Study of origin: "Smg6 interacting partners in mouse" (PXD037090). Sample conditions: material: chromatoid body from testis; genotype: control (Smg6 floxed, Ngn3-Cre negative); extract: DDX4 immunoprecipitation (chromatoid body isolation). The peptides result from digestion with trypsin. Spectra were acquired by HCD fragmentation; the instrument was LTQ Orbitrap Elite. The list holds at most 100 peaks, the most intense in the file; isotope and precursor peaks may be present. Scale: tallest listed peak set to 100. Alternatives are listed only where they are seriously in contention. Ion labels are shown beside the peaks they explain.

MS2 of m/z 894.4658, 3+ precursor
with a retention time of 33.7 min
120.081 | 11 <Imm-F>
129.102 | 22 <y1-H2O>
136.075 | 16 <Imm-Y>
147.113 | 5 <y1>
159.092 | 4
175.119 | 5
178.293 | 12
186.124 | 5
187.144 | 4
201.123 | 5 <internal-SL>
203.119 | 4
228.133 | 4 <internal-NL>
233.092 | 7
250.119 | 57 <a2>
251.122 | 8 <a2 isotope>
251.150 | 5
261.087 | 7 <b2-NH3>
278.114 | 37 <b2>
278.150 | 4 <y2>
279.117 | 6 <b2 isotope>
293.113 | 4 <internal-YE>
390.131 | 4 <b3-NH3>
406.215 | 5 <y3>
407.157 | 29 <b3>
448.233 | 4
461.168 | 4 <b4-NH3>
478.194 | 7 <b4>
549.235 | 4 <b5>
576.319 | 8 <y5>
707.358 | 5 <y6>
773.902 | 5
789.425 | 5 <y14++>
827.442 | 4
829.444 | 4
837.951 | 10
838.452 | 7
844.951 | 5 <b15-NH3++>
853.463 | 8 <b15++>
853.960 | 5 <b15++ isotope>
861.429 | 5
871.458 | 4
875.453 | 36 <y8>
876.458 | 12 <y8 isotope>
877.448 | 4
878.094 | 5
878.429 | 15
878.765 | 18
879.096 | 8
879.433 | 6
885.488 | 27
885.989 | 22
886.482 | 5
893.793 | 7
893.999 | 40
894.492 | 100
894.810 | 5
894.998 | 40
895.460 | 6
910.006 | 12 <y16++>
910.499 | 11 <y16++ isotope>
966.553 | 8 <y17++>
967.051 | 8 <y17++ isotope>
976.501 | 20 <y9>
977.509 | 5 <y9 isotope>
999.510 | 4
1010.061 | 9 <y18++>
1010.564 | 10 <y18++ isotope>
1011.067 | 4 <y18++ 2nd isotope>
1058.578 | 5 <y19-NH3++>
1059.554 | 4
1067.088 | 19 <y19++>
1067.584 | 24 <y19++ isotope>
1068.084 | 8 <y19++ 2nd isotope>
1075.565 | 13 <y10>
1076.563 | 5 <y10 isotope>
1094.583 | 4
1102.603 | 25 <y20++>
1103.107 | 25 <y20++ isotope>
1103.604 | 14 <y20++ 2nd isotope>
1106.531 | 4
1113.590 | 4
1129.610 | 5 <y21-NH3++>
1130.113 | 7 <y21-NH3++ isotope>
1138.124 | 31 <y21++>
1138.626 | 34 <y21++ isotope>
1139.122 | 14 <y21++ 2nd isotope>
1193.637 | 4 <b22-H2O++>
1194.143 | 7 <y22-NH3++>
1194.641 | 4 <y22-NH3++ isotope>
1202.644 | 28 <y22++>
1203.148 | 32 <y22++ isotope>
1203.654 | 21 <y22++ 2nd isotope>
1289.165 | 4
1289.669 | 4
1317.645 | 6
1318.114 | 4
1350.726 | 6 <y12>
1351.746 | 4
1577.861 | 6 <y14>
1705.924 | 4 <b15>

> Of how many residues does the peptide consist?
Length: 24 residues.

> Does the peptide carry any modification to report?
No, none to report.

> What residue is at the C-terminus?
Lysine, K.

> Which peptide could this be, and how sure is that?
NYEAANSLIQNLFKVTPAMGIQMK 99%